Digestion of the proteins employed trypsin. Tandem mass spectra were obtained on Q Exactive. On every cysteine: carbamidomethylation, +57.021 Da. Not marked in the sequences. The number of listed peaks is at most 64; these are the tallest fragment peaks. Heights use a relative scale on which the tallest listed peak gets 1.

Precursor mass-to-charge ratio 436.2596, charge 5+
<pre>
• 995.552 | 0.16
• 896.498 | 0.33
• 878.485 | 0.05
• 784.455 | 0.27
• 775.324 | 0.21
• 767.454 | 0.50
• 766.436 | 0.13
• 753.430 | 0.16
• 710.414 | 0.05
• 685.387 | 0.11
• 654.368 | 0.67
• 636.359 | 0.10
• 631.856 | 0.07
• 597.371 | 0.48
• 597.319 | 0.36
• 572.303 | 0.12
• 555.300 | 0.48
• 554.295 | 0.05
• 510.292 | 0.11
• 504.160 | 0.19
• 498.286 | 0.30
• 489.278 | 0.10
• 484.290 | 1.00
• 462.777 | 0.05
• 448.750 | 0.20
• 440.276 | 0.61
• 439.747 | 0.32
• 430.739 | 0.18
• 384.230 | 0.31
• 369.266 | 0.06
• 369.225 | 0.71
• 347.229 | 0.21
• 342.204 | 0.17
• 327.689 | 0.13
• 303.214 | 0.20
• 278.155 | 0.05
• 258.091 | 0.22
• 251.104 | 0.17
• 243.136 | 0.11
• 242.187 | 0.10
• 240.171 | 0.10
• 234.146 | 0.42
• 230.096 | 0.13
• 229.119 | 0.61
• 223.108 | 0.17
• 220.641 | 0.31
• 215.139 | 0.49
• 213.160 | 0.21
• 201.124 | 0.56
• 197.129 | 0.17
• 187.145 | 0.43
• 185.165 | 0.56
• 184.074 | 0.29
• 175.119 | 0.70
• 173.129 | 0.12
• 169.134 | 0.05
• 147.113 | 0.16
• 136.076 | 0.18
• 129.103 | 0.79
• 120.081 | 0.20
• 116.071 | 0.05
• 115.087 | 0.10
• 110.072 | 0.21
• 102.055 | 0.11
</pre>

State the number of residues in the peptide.
The peptide has 20 residues.

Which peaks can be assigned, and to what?
175.119: y1
303.214: y2
440.276: y3
220.641: y3^2
555.300: y4
278.155: y4^2
654.368: y5
327.689: y5^2
767.454: y6
384.230: y6^2
896.498: y7
448.750: y7^2
995.552: y8
498.286: y8^2
213.160: b2
784.455: b8
636.359: y5-18
878.485: y7-18
439.747: y7-18^2
489.278: y8-18^2
766.436: b8-18
185.165: a2
173.129: int. SL-28
187.145: int. TI-28
197.129: int. TI-18
201.124: int. SL
215.139: int. TI
229.119: int. VE
242.187: int. LK
243.136: int. LE
342.204: int. IVE
102.055: immonium E
110.072: immonium H

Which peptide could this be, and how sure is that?
VLKLEGGSLATIVEIVDHKR
How sure: high

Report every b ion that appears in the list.
b2 and b8.

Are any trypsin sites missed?
Uncut after K3 and K19; total 2.

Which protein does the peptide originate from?
Ribosomal protein L14 (NCU00634, Q7SI18), residues 19 to 38.

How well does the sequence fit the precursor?
The theoretical m/z is 436.2589, which gives an error of +1.7 ppm.